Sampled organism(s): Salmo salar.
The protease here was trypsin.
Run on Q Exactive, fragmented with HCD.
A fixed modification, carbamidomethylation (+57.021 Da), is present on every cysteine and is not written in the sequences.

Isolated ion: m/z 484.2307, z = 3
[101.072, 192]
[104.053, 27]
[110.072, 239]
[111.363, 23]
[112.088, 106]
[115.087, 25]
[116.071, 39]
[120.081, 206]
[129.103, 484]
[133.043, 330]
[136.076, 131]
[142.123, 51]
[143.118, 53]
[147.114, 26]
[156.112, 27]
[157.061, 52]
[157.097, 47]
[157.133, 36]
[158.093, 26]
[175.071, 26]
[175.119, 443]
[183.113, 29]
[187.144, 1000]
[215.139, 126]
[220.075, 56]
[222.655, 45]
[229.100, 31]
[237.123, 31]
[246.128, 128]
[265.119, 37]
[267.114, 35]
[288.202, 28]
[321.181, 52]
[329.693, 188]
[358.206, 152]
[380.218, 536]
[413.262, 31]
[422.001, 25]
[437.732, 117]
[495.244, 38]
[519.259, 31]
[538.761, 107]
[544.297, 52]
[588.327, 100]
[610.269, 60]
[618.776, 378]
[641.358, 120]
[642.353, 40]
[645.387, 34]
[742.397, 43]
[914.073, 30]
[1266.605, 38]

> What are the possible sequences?
TLCSDDTPMVRR
How sure: 99%

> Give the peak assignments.
m/z 104.05: M immonium
m/z 112.09: R-NH3 immonium
m/z 133.04: C(cam) immonium
m/z 158.09: y1-NH3
m/z 175.12: y1
m/z 187.14: a2
m/z 215.14: b2
m/z 229.10: int PM
m/z 321.18: y5-NH3^2
m/z 329.69: y5^2
m/z 380.22: y6^2
m/z 413.26: y3-NH3
m/z 437.73: y7^2
m/z 495.24: y8^2
m/z 538.76: y9^2
m/z 544.30: y4-NH3
m/z 610.27: y10-NH3^2
m/z 618.78: y10^2
m/z 641.36: y5-NH3
m/z 742.40: y6-NH3

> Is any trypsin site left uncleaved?
The number of missed sites is 1: after R11.

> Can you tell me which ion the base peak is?
m/z 187.144 is identified as a2, representing the first 2 residues (TL), charge 1+, minus CO.

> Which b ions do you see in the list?
b2.

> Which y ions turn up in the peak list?
y1, y5, y6, y7, y8, y9 and y10.